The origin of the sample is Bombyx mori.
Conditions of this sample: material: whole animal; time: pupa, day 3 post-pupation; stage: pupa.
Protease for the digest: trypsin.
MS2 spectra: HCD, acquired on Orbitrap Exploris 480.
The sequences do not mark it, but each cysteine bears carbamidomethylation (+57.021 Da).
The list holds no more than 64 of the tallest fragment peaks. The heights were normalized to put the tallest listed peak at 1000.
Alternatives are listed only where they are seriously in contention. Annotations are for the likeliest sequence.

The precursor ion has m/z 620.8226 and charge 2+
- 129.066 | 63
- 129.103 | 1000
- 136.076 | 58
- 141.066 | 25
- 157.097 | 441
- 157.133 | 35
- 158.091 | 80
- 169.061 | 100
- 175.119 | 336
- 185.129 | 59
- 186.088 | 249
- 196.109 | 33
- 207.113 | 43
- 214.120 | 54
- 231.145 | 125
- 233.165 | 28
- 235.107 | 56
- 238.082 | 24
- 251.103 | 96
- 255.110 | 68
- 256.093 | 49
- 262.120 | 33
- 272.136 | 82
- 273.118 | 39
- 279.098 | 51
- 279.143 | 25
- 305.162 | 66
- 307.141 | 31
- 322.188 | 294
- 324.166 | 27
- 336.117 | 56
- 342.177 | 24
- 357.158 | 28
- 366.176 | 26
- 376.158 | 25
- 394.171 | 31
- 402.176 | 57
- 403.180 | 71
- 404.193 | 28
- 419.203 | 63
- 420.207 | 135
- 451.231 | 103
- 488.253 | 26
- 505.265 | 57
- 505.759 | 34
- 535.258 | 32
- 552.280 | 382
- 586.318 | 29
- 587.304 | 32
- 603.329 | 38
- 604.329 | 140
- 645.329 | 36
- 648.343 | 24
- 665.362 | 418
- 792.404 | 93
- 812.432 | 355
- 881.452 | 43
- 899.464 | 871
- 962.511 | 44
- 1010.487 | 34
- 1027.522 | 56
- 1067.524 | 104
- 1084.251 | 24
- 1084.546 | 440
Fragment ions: 129.103 is a2; 899.464 is y7; 157.097 is b2; 1084.546 is y9; 665.362 is y5; 552.280 is y4; 812.432 is y6; 175.119 is y1; 322.188 is y2; 186.088 is int(GQ); 1067.524 is y9-NH3; 451.231 is y3; 158.091 is y1-NH3; 255.110 is int(GQS-H2O); 305.162 is y2-NH3; 505.265 is y8-H2O²⁺; 1027.522 is y8; 235.107 is int(SF); 214.120 is b3; 881.452 is y7-H2O; 207.113 is int(SF-CO); 273.118 is int(GQS); 1010.487 is y8-NH3; 196.109 is b3-H2O; 535.258 is y4-NH3; 324.166 is b4-H2O; 342.177 is b4
Assignment: GVGQSFLTEFR
Estimated probability: 99%
Next best: -
Chemical formula: C56H85N15O17
Theoretical neutral mass: 1239.6248 Da
Bond coverage: 9 of 10
Source protein: C2H2-type domain-containing protein (101736594, A0A8R2ALU7)
Organism: Bombyx mori
Likely co-fragmented peptide: DYGLFQINDR (2+, m/z 620.80): 279.098 is b2; 336.117 is b3; 645.329 is y5; 792.404 is y6; 962.511 is y8